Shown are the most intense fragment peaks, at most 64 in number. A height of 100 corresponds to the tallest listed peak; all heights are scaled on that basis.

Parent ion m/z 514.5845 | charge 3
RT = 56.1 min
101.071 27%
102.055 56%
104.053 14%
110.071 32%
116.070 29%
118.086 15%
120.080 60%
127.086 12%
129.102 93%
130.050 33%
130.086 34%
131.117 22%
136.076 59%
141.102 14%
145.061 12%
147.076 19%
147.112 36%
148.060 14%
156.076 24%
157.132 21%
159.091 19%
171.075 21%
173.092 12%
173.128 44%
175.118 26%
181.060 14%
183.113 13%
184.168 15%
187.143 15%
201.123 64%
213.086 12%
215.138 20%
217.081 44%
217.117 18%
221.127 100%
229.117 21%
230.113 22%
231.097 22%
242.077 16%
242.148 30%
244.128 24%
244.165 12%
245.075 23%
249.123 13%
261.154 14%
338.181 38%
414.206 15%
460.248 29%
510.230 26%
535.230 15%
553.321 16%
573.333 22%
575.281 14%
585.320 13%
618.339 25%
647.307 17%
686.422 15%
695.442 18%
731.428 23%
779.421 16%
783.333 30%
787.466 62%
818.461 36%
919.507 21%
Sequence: TFGSDDTSLDDKLK
Confidence: 99%
Precursor error: +3.9 ppm
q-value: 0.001
Organism: Blautia producta
Interpreted peaks:
ion	m/z
F immonium	120.080
y1-H2O	129.102
y1-NH3	130.086
y1	147.112
a2	221.127
b2	249.123
y10^2+	575.281
y5	618.339
y12^2+	647.307
y6	731.428
y7	818.461
y8	919.507

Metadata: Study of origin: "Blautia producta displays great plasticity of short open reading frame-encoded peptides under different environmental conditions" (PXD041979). organism=Blautia producta ATCC 27340 = DSM 2950. Recorded for this sample: strain: DSM 2950; genome: CP039126; material: cells; time: exponential phase; medium: YCFA; extract: low-molecular-weight fraction, basic depletion (ACN/TEAB). The protease here was trypsin. Fragmentation was done with HCD.